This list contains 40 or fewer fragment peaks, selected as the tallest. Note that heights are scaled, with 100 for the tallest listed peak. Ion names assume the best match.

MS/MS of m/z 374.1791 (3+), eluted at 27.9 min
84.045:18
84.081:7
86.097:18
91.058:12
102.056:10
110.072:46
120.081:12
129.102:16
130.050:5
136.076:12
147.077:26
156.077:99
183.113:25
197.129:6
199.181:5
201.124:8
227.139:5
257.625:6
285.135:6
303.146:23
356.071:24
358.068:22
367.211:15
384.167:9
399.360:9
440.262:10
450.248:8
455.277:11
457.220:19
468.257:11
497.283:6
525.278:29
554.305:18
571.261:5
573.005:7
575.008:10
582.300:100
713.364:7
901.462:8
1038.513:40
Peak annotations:
- 156.077: y1 +H
- 303.146: y2 +F
- 285.135: y2-H2O
- 457.220: y4-CH4SO
- 571.261: y6-CH4SO
- 367.211: b3-H2O
- 468.257: b4-H2O
- 525.278: b5-H2O
- 582.300: b6-H2O
- 102.056: a1
- 201.124: a2
- 84.045: imm. E-H2O
- 110.072: imm. H
- 120.081: imm. F
Suggested sequence: EVRTGGM(+15.99)AFH, probability 0.60; else something else, probability 0.40
Neutral mass: 1119.515 Da

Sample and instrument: Taxonomy: Homo sapiens. Experimental condition: extract: MHC class I immunoprecipitated peptides. The peptides went into the measurement without being digested by a protease. Analysis was carried out on orbitrap.